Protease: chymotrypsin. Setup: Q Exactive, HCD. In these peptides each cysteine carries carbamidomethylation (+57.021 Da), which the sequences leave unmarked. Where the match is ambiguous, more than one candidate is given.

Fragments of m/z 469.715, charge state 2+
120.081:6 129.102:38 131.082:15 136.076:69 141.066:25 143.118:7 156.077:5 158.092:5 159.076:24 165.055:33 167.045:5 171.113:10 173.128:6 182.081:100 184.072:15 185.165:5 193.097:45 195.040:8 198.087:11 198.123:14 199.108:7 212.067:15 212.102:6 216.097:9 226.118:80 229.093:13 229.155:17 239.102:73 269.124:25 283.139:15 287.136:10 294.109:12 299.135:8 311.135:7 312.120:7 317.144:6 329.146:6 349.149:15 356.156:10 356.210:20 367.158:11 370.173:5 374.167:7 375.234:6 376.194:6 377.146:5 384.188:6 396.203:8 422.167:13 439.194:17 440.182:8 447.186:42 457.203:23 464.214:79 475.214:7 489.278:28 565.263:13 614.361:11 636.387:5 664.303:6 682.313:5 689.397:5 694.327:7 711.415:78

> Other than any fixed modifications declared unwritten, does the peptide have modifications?
None.

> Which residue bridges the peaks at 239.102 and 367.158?
The observed gap, 128.056, agrees with the residue mass of glutamine (Q), 128.059.

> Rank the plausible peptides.
GTQSTPQGY - firm, 99%

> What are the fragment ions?
m/z 182.081: y(1)+
m/z 239.102: y(2)+
m/z 367.158: y(3)+
m/z 464.214: y(4)+
m/z 565.263: y(5)+
m/z 159.076: b(2)+
m/z 287.136: b(3)+
m/z 374.167: b(4)+
m/z 475.214: b(5)+
m/z 349.149: y(3)-H2O+
m/z 447.186: y(4)-NH3+
m/z 141.066: b(2)-H2O+
m/z 269.124: b(3)-H2O+
m/z 356.156: b(4)-H2O+
m/z 457.203: b(5)-H2O+
m/z 682.313: b(7)-H2O+
m/z 131.082: a(2)+
m/z 171.113: int TP-CO
m/z 198.087: int QS-H2O
m/z 198.123: int PQ-CO
m/z 199.108: int TP
m/z 216.097: int QS
m/z 226.118: int PQ
m/z 283.139: int PQG
m/z 299.135: int TQS-H2O
m/z 317.144: int TQS
m/z 384.188: int TPQG
m/z 136.076: imm Y